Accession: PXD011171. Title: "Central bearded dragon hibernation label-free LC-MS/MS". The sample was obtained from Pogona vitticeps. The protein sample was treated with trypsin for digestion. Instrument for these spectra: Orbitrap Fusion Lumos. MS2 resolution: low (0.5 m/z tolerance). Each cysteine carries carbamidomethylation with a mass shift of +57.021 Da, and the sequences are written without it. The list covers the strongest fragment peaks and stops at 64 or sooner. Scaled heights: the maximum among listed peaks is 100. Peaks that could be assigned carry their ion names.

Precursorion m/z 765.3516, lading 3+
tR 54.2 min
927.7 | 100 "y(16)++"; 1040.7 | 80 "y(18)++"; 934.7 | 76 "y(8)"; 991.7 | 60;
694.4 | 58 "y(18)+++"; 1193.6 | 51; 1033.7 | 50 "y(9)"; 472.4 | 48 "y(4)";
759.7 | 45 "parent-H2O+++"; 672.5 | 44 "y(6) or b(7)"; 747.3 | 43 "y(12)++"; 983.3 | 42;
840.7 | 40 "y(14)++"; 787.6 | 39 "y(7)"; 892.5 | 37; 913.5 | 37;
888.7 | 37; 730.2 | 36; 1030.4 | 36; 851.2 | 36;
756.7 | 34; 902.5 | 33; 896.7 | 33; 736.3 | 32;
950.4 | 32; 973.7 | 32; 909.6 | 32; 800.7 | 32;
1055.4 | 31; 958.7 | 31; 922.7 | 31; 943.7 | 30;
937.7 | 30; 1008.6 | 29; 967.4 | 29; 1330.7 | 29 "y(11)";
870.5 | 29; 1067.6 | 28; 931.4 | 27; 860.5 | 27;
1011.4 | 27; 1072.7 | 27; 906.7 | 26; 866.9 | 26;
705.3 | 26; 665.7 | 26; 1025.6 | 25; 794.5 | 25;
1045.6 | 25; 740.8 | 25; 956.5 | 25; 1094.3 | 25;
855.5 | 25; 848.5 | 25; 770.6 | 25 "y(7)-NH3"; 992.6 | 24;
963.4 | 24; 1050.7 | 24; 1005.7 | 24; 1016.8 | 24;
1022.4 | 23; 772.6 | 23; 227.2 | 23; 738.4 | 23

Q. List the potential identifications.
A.
1. VDPESSGEYHCVFDTVPISR: secure

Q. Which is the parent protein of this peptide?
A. Basigin (BSG, A0A6J0TND1), residues 193 to 212.

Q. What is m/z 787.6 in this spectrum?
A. The ion y(7) accounts for m/z 787.6: the last 7 residues (DTVPISR), charge 1+.